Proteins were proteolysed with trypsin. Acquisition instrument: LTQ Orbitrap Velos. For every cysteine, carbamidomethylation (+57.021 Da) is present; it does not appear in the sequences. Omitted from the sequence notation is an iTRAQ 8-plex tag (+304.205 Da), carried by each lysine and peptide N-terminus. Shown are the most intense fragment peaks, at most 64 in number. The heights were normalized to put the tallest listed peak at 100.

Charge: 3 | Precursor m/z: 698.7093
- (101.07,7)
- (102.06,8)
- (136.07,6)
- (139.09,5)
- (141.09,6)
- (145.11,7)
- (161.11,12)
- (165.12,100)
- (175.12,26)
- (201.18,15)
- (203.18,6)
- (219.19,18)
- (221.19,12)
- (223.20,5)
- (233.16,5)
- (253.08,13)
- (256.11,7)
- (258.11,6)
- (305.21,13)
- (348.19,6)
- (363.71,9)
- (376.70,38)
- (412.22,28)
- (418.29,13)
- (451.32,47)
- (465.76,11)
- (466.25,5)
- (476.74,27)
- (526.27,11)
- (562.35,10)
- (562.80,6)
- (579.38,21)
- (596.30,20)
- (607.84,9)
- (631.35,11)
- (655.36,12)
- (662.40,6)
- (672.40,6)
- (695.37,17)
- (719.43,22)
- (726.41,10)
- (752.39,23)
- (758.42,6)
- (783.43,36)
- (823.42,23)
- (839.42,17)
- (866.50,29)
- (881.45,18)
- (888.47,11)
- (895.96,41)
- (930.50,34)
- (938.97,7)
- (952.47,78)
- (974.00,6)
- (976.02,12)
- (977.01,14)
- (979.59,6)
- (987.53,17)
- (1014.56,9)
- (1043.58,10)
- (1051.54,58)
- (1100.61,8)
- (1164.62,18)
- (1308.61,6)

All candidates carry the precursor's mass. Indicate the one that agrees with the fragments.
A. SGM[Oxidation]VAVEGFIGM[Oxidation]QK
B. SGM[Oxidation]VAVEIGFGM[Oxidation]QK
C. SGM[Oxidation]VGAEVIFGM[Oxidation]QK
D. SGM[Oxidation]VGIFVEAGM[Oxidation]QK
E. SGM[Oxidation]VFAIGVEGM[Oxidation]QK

The answer is C. Matched b and y ions: 11 for A, 13 for B, 15 for C, 9 for D and 8 for E.

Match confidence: 0.99
Assigned peaks:
* 101.07 = Q immonium
* 102.06 = E immonium
* 258.11 = GAE internal
* 305.21 = intact tag
* 363.71 = y3 2+
* 451.32 = y1
* 465.76 = y5 2+
* 562.35 = y2-NH3
* 579.38 = y2
* 596.30 = b3
* 695.37 = b4
* 719.43 = y4-CH4SO
* 726.41 = y3
* 752.39 = b5
* 783.43 = y4
* 823.42 = b6
* 866.50 = y5-CH4SO
* 888.47 = b7-CH4SO
* 930.50 = y5
* 952.47 = b7
* 987.53 = b8-CH4SO
* 1043.58 = y6
* 1051.54 = b8
* 1164.62 = b9